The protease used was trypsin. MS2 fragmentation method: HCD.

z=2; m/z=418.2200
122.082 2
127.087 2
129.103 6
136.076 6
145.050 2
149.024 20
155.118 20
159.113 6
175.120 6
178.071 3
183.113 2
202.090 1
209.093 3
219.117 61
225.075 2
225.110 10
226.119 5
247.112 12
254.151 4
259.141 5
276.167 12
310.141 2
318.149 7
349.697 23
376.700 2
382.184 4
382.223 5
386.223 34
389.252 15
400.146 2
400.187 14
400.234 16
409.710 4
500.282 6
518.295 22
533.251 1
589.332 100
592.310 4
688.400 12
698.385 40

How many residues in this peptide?
7 residues long.

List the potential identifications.
M(ox)VAELTR, high

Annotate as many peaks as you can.
589.332 → y5
219.117 → a2
386.223 → p-CH4SO++
518.295 → y4
389.252 → y3
688.400 → y6
247.112 → b2
276.167 → y2
318.149 → b3
175.120 → y1
500.282 → y4-H2O
259.141 → y2-NH3
409.710 → p-NH3++
254.151 → b3-CH4SO
183.113 → b2-CH4SO

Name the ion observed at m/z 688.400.
m/z 688.400 is assigned as y6, that is, the last 6 residues (VAELTR), charge 1+.

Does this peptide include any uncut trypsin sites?
The peptide contains none.